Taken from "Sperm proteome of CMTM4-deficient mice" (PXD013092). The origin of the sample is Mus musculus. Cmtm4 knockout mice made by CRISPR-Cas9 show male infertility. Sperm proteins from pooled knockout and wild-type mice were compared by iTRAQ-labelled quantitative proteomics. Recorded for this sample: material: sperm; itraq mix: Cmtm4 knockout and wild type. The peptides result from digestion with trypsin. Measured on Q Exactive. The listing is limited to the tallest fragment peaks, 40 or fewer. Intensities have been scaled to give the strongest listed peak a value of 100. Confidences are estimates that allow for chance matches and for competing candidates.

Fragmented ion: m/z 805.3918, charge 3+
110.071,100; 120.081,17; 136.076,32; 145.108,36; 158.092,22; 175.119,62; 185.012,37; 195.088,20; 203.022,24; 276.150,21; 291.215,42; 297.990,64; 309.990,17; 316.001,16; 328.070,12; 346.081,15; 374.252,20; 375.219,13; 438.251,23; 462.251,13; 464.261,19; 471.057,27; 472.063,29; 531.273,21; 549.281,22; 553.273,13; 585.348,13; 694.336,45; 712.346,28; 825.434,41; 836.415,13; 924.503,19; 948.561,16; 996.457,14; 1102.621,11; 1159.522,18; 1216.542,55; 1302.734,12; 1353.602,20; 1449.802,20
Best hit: (itraq4)-MVSSYLVHHGYC(cam)ATAEAFAR, probability 0.99
Protein: Ran-binding protein 9 (Ranbp9, P69566)
Protein positions: 297-316
Organism: Mus musculus
Assigned peaks:
110.071,100 [immonium H]; 120.081,17 [immonium F]; 136.076,32 [immonium Y]; 145.108,36 [intact tag]; 158.092,22 [y1-NH3]; 175.119,62 [y1]; 185.012,37 [?]; 195.088,20 [internal-HG]; 203.022,24 [?]; 276.150,21 [b1]; 291.215,42 [?]; 297.990,64 [?]; 309.990,17 [?]; 316.001,16 [?]; 328.070,12 [?]; 346.081,15 [?]; 374.252,20 [?]; 375.219,13 [b2]; 438.251,23 [?]; 462.251,13 [b3]; 464.261,19 [y4]; 471.057,27 [?]; 472.063,29 [?]; 531.273,21 [?]; 549.281,22 [b4]; 553.273,13 [?]; 585.348,13 [?]; 694.336,45 [b5-H2O]; 712.346,28 [b5]; 825.434,41 [b6]; 836.415,13 [?]; 924.503,19 [b7]; 948.561,16 [?]; 996.457,14 [y9]; 1102.621,11 [?]; 1159.522,18 [y10]; 1216.542,55 [y11]; 1302.734,12 [?]; 1353.602,20 [y12]; 1449.802,20 [?]